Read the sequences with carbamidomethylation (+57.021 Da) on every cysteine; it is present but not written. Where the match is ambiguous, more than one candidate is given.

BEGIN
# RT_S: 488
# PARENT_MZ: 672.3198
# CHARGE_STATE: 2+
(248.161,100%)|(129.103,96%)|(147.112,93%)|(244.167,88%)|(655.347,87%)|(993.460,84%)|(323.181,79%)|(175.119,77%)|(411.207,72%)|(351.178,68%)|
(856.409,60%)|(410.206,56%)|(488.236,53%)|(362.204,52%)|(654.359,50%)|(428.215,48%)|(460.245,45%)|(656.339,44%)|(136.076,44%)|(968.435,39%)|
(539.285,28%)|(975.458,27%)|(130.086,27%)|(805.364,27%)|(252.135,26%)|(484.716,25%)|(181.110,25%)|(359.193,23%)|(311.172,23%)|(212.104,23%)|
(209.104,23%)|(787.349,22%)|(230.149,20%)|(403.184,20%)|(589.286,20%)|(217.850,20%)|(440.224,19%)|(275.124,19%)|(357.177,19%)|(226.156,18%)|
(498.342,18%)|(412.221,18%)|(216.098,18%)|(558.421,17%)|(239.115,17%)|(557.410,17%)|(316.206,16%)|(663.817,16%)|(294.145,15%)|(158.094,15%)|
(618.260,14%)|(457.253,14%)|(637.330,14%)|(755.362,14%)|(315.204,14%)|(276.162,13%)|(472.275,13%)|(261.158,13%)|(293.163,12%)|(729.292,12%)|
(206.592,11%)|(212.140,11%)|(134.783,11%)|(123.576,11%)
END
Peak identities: 147.112 is y1, 248.161 is y2, 539.285 is y4, 755.362 is y6, 856.409 is y7, 993.460 is y8, 351.178 is b4, 488.236 is b5, 589.286 is b6, 805.364 is b8, 403.184 is b8(2+), 968.435 is b9, 484.716 is b9(2+), 129.103 is y1-18, 130.086 is y1-17, 230.149 is y2-18, 359.193 is y3-17, 975.458 is y8-18, 787.349 is b8-18, 323.181 is a4, 460.245 is a5, 663.817 is prec-17(2+), 136.076 is immonium Y
Shortlist:
* AAAHHTSEYQTK (high)
Precursor mass error: -1.1 ppm
Intensity explained: 48%
Backbone bonds with an ion: 7 of 11
From protein: Protein-glutamine gamma-glutamyltransferase 4 (Tgm4, Q8BZH1)
Precursor neutral mass: 1342.625 Da
Peptide ends: one end was not made by the enzyme
Residues the ladder does not order: A1-H4, S7-E8

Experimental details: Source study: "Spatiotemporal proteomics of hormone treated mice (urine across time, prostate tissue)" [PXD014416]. Species of origin: Mus musculus. The sample: material: prostate; treatment: untreated; time: 8 weeks. Digestion enzyme: trypsin. Run on Q Exactive, fragmented with HCD.